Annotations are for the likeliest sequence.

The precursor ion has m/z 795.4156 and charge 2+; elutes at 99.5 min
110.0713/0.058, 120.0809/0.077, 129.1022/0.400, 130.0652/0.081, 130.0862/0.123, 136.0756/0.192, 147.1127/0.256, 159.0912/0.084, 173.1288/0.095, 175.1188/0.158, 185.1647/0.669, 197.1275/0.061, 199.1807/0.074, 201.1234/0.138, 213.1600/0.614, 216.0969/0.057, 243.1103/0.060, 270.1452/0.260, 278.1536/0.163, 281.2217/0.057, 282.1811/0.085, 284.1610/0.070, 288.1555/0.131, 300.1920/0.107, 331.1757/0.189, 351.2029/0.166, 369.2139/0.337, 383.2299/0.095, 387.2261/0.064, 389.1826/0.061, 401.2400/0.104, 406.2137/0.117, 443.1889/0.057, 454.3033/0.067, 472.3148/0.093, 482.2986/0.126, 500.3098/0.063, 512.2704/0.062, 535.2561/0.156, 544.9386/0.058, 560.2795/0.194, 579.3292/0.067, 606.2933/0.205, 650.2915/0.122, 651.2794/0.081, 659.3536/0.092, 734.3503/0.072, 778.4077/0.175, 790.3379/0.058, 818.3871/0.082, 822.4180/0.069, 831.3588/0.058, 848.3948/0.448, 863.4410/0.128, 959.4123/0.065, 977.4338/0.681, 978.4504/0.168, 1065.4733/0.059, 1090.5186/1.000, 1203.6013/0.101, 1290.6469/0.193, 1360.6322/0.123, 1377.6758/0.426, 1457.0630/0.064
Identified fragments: 147.1127: y1+ +K, 278.1536: y2+ +M, 406.2137: y3+ +Q, 535.2561: y4+ +E, 606.2933: y5+ +A, 734.3503: y6+ +Q, 848.3948: y7+ +N, 977.4338: y8+ +E, 1090.5186: y9+ +L, 1203.6013: y10+ +I, 1290.6469: y11+ +S, 1377.6758: y12+ +S, 213.1600: b2+ +VL, 300.1920: b3+ +S, 387.2261: b4+ +S, 500.3098: b5+ +I, 129.1022: y1-H2O+, 130.0862: y1-NH3+, 389.1826: y3-NH3+, 831.3588: y7-NH3+, 959.4123: y8-H2O+, 1360.6322: y12-NH3+, 282.1811: b3-H2O+, 369.2139: b4-H2O+, 482.2986: b5-H2O+, 185.1647: a2+, 472.3148: a5+, 173.1288: LS-CO internal, 201.1234: LS internal, 243.1103: NQ internal, 270.1452: LSS-H2O internal, 288.1555: LSS internal, 401.2400: LSSI internal, 443.1889: ENQA internal
Sequence: VLSSILENQAEQMK
Confidence: 99%
Other contenders: nothing close
Molecular formula: C67H116N18O24S; Intensity explained: 72%; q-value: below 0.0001

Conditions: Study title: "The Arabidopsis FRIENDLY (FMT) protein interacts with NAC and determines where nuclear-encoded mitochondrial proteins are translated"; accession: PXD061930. The sample is from Arabidopsis thaliana. Sample conditions: material: seedlings; time: 8 days growth, 6 h biotin labelling; medium: liquid medium; extract: streptavidin-purified biotinylated proteins, on-bead trypsin digest. The proteins underwent trypsin digestion. The instrument in this experiment was Q Exactive Plus.